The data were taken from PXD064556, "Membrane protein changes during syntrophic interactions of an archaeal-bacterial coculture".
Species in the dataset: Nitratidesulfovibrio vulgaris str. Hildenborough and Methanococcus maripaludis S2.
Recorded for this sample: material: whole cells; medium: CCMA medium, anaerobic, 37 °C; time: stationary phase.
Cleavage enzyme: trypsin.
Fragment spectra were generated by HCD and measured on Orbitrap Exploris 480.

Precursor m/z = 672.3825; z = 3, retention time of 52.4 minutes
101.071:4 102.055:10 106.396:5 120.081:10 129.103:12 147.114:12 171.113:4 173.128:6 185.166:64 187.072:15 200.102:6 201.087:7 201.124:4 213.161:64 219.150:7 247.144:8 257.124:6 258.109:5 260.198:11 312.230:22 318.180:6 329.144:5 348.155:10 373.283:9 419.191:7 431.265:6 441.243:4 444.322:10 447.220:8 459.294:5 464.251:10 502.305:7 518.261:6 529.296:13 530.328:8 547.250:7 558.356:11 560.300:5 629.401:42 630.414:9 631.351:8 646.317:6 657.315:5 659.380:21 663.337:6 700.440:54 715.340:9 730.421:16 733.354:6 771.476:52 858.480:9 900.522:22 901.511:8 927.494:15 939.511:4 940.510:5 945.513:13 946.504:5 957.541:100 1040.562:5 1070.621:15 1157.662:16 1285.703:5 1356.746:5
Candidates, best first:
* VIVFAEAQSLGEAAANALLK (confidence 99%)
Modifications: none | Chemical formula: C91H151N23O28 | Calculated mass: 2014.1099 Da | Matched intensity: 84% | Cleavages seen: 18 of 19 | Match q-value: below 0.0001 | Protein: DNA polymerase III, delta prime subunit, putative (DVU_3203, Q725L0) | Protein positions: 110-129 | Precursor neutral mass: 2014.126 Da | Order not shown by the fragments: V1-I2
Fragment ions:
101.071 4 Q immonium
102.055 10 E immonium
106.396 5 ?
120.081 10 F immonium
129.103 12 y1-H2O
147.114 12 y1
171.113 4 int(LG)
173.128 6 int(SL-CO)
185.166 64 a2
187.072 15 int(GE)
200.102 6 int(AQ)
201.087 7 int(AE)
201.124 4 int(SL)
213.161 64 b2
219.150 7 int(VF-CO)
247.144 8 int(VF)
257.124 6 int(AAN)
258.109 5 int(GEA)
260.198 11 y2
312.230 22 b3
318.180 6 int(VFA)
329.144 5 ?
348.155 10 int(FAE)
373.283 9 y3
419.191 7 ?
431.265 6 int(IVFA)
441.243 4 ?
444.322 10 y4
447.220 8 ?
459.294 5 b4
464.251 10 ?
502.305 7 ?
518.261 6 ?
529.296 13 ?
530.328 8 b5
547.250 7 ?
558.356 11 y5
560.300 5 ?
629.401 42 y6
630.414 9 ?
631.351 8 ?
646.317 6 ?
657.315 5 ?
659.380 21 b6
663.337 6 ?
700.440 54 y7
715.340 9 ?
730.421 16 b7
733.354 6 ?
771.476 52 y8
858.480 9 b8
900.522 22 y9
901.511 8 ?
927.494 15 b9-H2O
939.511 4 ?
940.510 5 y10-NH3
945.513 13 b9
946.504 5 ?
957.541 100 y10
1040.562 5 b10-H2O
1070.621 15 y11
1157.662 16 y12
1285.703 5 y13
1356.746 5 y14